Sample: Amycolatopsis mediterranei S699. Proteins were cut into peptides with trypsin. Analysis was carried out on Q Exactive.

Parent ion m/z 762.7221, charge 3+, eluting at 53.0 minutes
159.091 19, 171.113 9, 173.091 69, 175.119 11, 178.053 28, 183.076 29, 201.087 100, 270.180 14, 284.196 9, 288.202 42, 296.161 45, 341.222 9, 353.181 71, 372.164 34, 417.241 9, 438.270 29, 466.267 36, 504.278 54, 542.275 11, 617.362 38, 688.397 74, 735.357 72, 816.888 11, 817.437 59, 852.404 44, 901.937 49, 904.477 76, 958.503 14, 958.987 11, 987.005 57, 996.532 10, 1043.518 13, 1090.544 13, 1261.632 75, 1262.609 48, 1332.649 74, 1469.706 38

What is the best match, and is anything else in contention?
EALGLVAYHAGNWSEALSELR, almost certain, 99%

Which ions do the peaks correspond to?
b2 (201.09), y8 (904.48), y11 (1261.63), y6 (688.40), y12 (1332.65), b14^2 (735.36), b4-18 (353.18), a2 (173.09), b8 (817.44), y18^2 (987.01), y4 (504.28), y16^2 (901.94), b3-18 (296.16), y15^2 (852.40), y2 (288.20), y5 (617.36), b14 (1469.71), b5-18 (466.27), int(AYH) (372.16), b2-18 (183.08), immonium W (159.09), y17^2 (958.50), int(GLV) (270.18), y9 (1090.54), y1 (175.12), y14^2 (816.89), int(LGL) (284.20), y3 (417.24), int(LG) (171.11)